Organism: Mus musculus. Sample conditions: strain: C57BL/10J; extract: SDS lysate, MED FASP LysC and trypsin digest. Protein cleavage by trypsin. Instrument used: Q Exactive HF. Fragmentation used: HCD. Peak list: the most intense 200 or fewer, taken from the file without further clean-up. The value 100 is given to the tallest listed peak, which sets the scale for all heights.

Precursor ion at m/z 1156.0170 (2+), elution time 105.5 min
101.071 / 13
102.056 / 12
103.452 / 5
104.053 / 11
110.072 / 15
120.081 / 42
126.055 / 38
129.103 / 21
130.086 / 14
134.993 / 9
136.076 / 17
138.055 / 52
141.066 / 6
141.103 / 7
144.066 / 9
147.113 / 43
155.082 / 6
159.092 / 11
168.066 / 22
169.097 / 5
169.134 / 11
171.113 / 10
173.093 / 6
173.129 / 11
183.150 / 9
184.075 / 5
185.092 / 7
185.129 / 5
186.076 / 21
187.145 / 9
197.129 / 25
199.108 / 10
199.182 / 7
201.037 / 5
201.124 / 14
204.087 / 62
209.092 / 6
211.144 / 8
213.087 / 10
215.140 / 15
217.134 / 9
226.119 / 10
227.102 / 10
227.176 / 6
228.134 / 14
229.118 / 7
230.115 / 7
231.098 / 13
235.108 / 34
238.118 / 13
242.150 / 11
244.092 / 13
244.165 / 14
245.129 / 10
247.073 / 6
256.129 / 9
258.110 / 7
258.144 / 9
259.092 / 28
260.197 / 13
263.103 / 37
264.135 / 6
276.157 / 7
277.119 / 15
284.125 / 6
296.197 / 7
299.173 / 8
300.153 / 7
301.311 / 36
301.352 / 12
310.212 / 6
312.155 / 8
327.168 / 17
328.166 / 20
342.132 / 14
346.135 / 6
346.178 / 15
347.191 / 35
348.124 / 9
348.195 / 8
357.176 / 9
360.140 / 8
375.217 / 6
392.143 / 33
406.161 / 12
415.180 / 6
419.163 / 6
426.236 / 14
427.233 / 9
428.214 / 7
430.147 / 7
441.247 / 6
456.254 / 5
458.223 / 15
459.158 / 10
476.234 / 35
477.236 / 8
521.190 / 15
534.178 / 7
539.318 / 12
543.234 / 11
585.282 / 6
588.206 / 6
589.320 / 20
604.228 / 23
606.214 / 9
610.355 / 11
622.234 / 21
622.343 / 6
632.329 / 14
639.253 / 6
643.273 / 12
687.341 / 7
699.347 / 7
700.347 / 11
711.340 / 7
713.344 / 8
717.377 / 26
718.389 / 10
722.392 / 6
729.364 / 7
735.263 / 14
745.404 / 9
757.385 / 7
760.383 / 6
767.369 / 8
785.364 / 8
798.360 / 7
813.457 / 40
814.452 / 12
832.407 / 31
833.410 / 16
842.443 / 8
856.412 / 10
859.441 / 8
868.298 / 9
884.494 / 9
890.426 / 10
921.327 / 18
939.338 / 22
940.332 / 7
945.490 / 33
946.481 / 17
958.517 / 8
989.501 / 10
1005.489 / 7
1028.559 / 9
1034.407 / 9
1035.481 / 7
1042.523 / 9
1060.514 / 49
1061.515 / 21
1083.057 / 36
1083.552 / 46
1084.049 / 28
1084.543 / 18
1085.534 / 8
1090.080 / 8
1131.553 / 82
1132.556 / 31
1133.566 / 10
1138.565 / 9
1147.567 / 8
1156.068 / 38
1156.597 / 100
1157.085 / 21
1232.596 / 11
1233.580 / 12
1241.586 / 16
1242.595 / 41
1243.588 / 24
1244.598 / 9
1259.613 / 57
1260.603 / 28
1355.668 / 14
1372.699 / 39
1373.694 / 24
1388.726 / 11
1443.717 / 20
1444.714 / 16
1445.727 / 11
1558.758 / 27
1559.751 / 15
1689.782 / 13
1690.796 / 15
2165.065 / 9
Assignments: 147.113 is y1+, 276.157 is y2+, 347.191 is y3+, 476.234 is y4+, 589.320 is y5+, 717.377 is y6+, 832.407 is y7+, 945.490 is y8+, 1060.514 is y9+, 1131.553 is y10+, 1259.613 is y11+, 1372.699 is y12+, 1443.717 is y13+, 1558.758 is y14+, 1689.782 is y15+, 263.103 is b2+, 392.143 is b3+, 521.190 is b4+, 622.234 is b5+, 868.298 is b7+, 939.338 is b8+, 129.103 is y1-H2O+, 130.086 is y1-NH3+, 258.144 is y2-H2O+, 458.223 is y4-H2O+, 700.347 is y6-NH3+, 1241.586 is y11-H2O+, 1242.595 is y11-NH3+, 1355.668 is y12-NH3+, 604.228 is b5-H2O+, 735.263 is b6-H2O+, 921.327 is b8-H2O+, 1034.407 is b9-H2O+, 235.108 is a2+, 185.129 is AL internal, 201.124 is DI-CO internal, 213.087 is ET-H2O internal, 229.118 is DI internal, 231.098 is ET internal, 242.150 is LQ internal, 244.092 is DQ internal, 247.073 is MD internal, 259.092 is EE internal, 277.119 is FE internal, 300.153 is DAL internal, 342.132 is EET-H2O internal, 348.124 is TMD internal, 357.176 is IDQ internal, 360.140 is EET internal, 406.161 is FEE internal, 415.180 is ADID internal, 428.214 is DALQ internal, 101.071 is imm(Q), 102.056 is imm(E), 104.053 is imm(M), 120.081 is imm(F), 348.195 is y3+ iso1, 477.236 is y4+ iso1, 833.410 is y7+ iso1, 1061.515 is y9+ iso1, 1132.556 is y10+ iso1, 1133.566 is y10+ iso2, 1243.588 is y11-NH3+ iso1, 1244.598 is y11-NH3+ iso2, 1373.694 is y12+ iso1, 1444.714 is y13+ iso1, 1445.727 is y13+ iso2, 1559.751 is y14+ iso1, 1690.796 is y15+ iso1
Best match: DFEETMDALQADIDQLEAEK [99%]
Mods: none | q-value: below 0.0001 | Organism: Mus musculus | Measured neutral mass: 2310.019 Da | Order not shown by the fragments: D1-F2